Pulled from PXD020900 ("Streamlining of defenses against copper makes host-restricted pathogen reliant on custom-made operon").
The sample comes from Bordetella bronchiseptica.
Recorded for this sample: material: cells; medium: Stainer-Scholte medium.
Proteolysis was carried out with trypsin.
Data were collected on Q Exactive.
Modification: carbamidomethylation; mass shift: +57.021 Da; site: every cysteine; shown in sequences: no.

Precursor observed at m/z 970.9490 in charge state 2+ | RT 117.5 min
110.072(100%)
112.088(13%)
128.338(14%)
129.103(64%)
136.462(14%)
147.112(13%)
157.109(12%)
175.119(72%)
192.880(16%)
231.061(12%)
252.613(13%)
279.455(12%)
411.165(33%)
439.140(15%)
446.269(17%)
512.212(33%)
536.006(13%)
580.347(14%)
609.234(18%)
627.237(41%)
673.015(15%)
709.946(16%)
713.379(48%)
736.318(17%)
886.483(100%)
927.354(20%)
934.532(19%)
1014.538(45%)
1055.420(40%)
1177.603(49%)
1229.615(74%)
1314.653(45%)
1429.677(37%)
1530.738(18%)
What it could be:
1) DGTHTDHYQPGMELLAR - 90%
Modifications: none
Chemical formula: C82H125N25O28S
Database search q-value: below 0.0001
Protein match: Electron transfer flavoprotein-ubiquinone oxidoreductase (L490_3493, A0ABR4RJ61)
Position in protein: 165-181
Protein's organism: Bordetella bronchiseptica
Neutral mass: 1939.883 Da
Residues the ladder does not order: D1-H4, P10-A16
Labelled peaks:
175.119: y1
886.483: y8
1014.538: y9
1177.603: y10
1314.653: y11
1429.677: y12
1530.738: y13
411.165: b4
512.212: b5
627.237: b6
927.354: b8
1055.420: b9
157.109: y1-H2O
609.234: b6-H2O
110.072: immonium H
112.088: immonium R-NH3